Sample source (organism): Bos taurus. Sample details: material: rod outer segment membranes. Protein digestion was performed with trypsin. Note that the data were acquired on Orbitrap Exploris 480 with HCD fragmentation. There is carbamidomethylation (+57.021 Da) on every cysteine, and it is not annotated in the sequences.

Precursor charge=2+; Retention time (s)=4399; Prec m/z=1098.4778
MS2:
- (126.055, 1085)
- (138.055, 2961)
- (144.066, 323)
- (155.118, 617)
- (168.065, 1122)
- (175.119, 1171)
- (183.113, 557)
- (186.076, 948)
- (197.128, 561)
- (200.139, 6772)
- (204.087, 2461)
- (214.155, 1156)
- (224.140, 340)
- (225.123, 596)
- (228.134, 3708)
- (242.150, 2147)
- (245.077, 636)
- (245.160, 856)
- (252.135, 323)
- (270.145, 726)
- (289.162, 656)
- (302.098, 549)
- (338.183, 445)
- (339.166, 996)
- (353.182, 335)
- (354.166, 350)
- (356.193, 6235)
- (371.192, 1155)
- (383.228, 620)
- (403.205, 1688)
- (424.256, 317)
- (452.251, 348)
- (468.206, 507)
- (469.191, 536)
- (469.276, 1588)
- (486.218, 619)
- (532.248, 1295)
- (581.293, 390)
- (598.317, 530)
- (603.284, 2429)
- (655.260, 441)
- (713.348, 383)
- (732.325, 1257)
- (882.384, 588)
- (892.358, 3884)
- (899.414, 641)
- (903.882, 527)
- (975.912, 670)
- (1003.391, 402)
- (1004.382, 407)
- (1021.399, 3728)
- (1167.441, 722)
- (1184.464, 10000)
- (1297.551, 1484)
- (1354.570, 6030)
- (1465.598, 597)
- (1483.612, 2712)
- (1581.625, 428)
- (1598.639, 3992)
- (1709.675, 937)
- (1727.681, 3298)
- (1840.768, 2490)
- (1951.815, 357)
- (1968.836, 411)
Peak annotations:
ion	m/z
y1	175.119
y2	289.162
y3	403.205
y4	532.248
y5	603.284
y6	732.325
y7	892.358
y8	1021.399
y9	1184.464
y10	1297.551
y11	1354.570
y12	1483.612
y13	1598.639
y14	1727.681
y15	1840.768
y16	1968.836
b2	228.134
b3	356.193
b4	469.276
b5	598.317
b6	713.348
b8	899.414
y8-H2O	1003.391
y8-NH3	1004.382
y9-NH3	1167.441
y12-H2O	1465.598
y13-NH3	1581.625
y14-H2O	1709.675
y16-NH3	1951.815
y16-H2O++	975.912
b3-H2O	338.183
b3-NH3	339.166
b4-NH3	452.251
b5-NH3	581.293
b8-NH3	882.384
a2	200.139
internal IQ-CO	214.155
internal IQ	242.150
internal ED	245.077
internal DEG	302.098
internal QLE-H2O	353.182
internal QLE	371.192
internal QLED	486.218
Match: NIQLEDEGIYECEAENNR
Confidence in the match: confident
Modifications: only the fixed ones | Theoretical neutral mass: 2194.9437 Da | Precursor error: -1.2 ppm | Explained intensity: 83% | Bond coverage: 16 of 17 | From protein: Contactin-1 (CNTN1, Q28106) | Position in protein: 299-316 | Organism: Bos taurus | Neutral mass: 2194.941 Da | Cleavage: one end was not made by the enzyme